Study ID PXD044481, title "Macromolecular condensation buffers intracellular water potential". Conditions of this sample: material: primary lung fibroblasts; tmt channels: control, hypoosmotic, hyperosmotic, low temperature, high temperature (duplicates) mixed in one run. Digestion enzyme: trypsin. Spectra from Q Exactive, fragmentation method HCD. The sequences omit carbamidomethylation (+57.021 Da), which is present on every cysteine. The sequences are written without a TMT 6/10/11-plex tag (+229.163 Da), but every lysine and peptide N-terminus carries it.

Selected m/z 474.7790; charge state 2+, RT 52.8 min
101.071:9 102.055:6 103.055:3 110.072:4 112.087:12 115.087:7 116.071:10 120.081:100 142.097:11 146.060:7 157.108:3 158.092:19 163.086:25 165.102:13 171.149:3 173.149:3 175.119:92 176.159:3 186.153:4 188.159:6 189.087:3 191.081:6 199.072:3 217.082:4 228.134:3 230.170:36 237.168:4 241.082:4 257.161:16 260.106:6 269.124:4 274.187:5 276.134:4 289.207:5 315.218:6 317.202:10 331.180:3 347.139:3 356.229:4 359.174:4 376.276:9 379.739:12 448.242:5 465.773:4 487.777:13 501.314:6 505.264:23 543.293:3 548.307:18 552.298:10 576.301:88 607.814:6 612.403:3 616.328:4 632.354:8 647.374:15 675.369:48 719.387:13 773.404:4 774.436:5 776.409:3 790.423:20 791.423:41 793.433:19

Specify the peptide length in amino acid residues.
7 residues long.

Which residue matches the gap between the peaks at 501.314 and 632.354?
A gap of 131.040 fits methionine (M), residue mass 131.040.

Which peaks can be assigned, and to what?
112.087 [immonium R-NH3], 157.108 [y1-H2O], 158.092 [y1-NH3], 175.119 [y1], 228.134 [internal GAV], 230.170 [tag ion], 257.161 [y2-NH3], 260.106 [internal MGA], 274.187 [y2], 289.207 [a1], 317.202 [b1], 356.229 [y3-NH3], 359.174 [internal MGAV], 448.242 [b2], 465.773 [p-H2O++], 501.314 [y5], 505.264 [b3], 548.307 [a4], 576.301 [b4], 632.354 [y6], 647.374 [a5], 675.369 [b5], 774.436 [b6]

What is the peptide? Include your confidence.
- SMGAVVR - high

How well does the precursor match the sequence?
The calculated m/z comes out at 474.7785, for an error of +1.0 ppm.

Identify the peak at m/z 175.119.
Peak m/z 175.119 -> y1: the last residue (R), charge 1+.

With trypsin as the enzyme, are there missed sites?
Missed cleavages: none.